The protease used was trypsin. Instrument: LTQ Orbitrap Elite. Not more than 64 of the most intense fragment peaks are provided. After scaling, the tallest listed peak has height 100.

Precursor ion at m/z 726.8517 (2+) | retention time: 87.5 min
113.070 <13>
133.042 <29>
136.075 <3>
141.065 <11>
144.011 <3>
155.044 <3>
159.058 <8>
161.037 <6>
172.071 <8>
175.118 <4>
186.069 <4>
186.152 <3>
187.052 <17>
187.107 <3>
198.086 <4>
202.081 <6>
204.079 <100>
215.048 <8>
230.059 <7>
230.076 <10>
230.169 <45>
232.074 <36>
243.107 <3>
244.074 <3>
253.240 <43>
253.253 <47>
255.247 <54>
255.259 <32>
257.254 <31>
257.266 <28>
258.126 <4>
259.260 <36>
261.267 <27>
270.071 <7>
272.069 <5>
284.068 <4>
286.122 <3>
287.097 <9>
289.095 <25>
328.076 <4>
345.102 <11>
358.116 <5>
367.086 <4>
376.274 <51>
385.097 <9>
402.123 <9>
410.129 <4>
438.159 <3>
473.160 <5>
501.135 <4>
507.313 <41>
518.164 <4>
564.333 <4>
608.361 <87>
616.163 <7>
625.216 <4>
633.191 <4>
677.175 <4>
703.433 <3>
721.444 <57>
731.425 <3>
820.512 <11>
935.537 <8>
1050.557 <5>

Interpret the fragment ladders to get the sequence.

The 2+ precursor ion, m/z 726.8517, has neutral mass 1451.689 Da.

Beginning at water plus a proton (19.018), read the y ions from the C-terminus:
y1 376.274: +357.256 = K(+229.16)
y2 507.313: +131.039 = M
y3 608.361: +101.048 = T
y4 721.444: +113.083 = L/I
y5 820.512: +99.068 = V
y6 935.537: +115.025 = D
y7 1050.557: +115.020 = D
Delta (MH+ - last y): 402.14 = a gap of unknown composition

b series read N-terminus first; origin at a proton (1.007):
b2 232.074: +231.067 = perhaps A + C(+57.02) (order unknown)
b3 289.095: +57.021 = G
b5 518.164: +229.069 = perhaps D + N (order unknown)
b6 633.191: +115.027 = D

b 289.095 plus y 1050.557 differs from the neutral mass plus two protons by 114.05 = N

Putting the steps together: <231.067>GNDDVLTMK[TMT6plex]. This is not a full sequence. L stands for leucine or isoleucine, which have the same mass.

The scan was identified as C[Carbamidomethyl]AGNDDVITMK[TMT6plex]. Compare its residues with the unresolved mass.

C[Carbamidomethyl]A accounts for the 231.067 gap (calc. 231.068).
The whole peptide comes to 1451.695 Da, against 1451.689 measured.

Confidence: 99%
Labelled peaks:
mz,ion
133.042,a1
172.071,int. GN
202.081,int. ND-CO
204.079,a2
230.076,int. ND
230.169,whole tag
232.074,b2
243.107,int. AGN
287.097,int. GND
289.095,b3
345.102,int. NDD
376.274,y1
402.123,int. GNDD
501.135,b5-NH3
507.313,y2
518.164,b5
608.361,y3
616.163,b6-NH3
633.191,b6
703.433,y4-H2O
721.444,y4
820.512,y5
935.537,y6
1050.557,y7